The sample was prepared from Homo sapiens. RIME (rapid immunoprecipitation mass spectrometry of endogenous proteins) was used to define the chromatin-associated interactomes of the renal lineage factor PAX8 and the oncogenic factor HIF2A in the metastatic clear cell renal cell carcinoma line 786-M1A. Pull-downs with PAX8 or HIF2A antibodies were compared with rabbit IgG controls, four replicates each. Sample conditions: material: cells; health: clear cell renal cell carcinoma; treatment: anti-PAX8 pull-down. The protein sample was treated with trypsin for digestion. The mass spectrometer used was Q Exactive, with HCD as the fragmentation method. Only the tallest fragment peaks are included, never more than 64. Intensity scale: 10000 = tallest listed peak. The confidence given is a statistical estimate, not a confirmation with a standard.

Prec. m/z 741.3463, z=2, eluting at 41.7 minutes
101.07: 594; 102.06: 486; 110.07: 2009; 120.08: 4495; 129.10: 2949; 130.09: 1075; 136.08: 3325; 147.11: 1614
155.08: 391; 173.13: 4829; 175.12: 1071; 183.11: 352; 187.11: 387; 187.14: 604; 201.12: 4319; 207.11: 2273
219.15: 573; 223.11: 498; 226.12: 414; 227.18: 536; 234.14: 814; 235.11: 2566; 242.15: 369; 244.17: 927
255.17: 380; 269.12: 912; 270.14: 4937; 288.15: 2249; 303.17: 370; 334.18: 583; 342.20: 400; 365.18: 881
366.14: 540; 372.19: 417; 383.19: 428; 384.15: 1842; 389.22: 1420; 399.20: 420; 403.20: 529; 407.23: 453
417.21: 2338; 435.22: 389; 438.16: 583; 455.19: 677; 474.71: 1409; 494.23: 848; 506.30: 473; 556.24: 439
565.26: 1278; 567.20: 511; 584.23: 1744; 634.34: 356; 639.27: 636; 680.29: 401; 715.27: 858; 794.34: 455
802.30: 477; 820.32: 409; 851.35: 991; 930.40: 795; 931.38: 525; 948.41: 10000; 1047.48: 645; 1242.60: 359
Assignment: SLSFVPGNDAEMSK - 0.90
Mods: none
Calculated monoisotopic mass: 1480.6868 Da
Error: -5.9 ppm
Backbone bonds with an ion: 12 of 13
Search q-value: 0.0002
From protein: AT-rich interactive domain-containing protein 1B (ARID1B, Q8NFD5)
Assignments:
101.07: 594 unknown; 102.06: 486 imm E; 110.07: 2009 unknown; 120.08: 4495 imm F; 129.10: 2949 y1-H2O+; 130.09: 1075 y1-NH3+; 136.08: 3325 unknown; 147.11: 1614 y1+
155.08: 391 int PG; 173.13: 4829 a2+; 175.12: 1071 unknown; 183.11: 352 b2-H2O+; 187.11: 387 unknown; 187.14: 604 unknown; 201.12: 4319 b2+; 207.11: 2273 int SF-CO
219.15: 573 unknown; 223.11: 498 unknown; 226.12: 414 unknown; 227.18: 536 unknown; 234.14: 814 y2+; 235.11: 2566 int SF; 242.15: 369 unknown; 244.17: 927 unknown
255.17: 380 unknown; 269.12: 912 int PGN; 270.14: 4937 b3-H2O+; 288.15: 2249 b3+; 303.17: 370 unknown; 334.18: 583 int SFV; 342.20: 400 unknown; 365.18: 881 y3+
366.14: 540 unknown; 372.19: 417 unknown; 383.19: 428 unknown; 384.15: 1842 int PGND; 389.22: 1420 unknown; 399.20: 420 unknown; 403.20: 529 unknown; 407.23: 453 a4+
417.21: 2338 b4-H2O+; 435.22: 389 b4+; 438.16: 583 unknown; 455.19: 677 int PGNDA; 474.71: 1409 y9++; 494.23: 848 y4+; 506.30: 473 unknown; 556.24: 439 unknown
565.26: 1278 y5+; 567.20: 511 unknown; 584.23: 1744 int PGNDAE; 634.34: 356 unknown; 639.27: 636 unknown; 680.29: 401 y6+; 715.27: 858 unknown; 794.34: 455 y7+
802.30: 477 unknown; 820.32: 409 unknown; 851.35: 991 y8+; 930.40: 795 y9-H2O+; 931.38: 525 y9-NH3+; 948.41: 10000 y9+; 1047.48: 645 y10+; 1242.60: 359 unknown